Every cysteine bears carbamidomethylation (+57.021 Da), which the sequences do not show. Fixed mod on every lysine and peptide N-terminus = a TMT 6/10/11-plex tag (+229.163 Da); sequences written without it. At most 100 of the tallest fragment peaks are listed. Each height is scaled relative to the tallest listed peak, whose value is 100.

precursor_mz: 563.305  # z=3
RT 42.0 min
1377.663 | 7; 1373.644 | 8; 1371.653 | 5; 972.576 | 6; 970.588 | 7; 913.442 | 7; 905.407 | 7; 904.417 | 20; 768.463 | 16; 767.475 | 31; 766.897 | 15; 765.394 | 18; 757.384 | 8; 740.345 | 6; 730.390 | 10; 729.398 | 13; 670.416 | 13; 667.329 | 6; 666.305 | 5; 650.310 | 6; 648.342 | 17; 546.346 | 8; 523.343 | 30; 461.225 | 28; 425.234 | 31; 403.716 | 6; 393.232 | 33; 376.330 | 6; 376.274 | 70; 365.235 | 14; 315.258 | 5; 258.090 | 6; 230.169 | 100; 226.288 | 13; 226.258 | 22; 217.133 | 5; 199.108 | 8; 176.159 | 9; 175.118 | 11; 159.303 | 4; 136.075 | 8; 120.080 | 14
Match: YPCRDPFFK [almost certain]
Formula: C74[13C]8H120N16[15N]2O18S | Backbone bonds with an ion: 7 of 8 | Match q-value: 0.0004 | Neutral mass: 1686.893 Da
Peak labels: 230.17 = whole tag; 376.27 = y1; 393.23 = b1; 767.48 = y4; 523.34 = y2; 461.23 = b5 2+; 904.42 = b5-NH3; 648.34 = y8 2+; 120.08 = imm F; 365.24 = a1; 670.42 = y3; 136.08 = imm Y; 650.31 = b3; 403.72 = b4 2+; 258.09 = internal PC

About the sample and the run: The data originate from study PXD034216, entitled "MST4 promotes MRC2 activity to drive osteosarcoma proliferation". In terms of species, the sample is from Homo sapiens. The sample: strain: SaOS-2; material: osteosarcoma cells; tmt mix: MST4 overexpression and empty vector control, three replicates each. The digestion used trypsin. Spectra were acquired by HCD fragmentation; the instrument was Orbitrap Fusion.